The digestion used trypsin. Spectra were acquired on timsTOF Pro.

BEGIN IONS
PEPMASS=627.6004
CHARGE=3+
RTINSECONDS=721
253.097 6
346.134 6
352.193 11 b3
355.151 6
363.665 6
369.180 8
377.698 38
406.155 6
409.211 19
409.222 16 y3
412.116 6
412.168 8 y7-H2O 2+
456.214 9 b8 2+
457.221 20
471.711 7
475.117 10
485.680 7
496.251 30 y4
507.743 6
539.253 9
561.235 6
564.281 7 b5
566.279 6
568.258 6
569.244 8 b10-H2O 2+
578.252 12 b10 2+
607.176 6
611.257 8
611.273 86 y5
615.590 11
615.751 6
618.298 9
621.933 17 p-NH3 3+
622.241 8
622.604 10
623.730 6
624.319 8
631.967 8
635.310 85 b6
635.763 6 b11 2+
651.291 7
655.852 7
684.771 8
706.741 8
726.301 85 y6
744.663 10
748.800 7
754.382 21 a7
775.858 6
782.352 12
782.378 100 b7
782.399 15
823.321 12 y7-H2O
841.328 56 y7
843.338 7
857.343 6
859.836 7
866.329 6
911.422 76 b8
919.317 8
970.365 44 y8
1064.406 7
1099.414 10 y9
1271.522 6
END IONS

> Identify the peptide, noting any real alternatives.
LTHPDAFEEDDDSYAR (confident)

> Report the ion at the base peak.
Peak at m/z 782.378, assigned b7: the first 7 residues (LTHPDAF), charge 1+.

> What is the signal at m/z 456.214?
The ion observed at m/z 456.214 is b8 2+. It represents the first 8 residues (LTHPDAFE), charge 2+.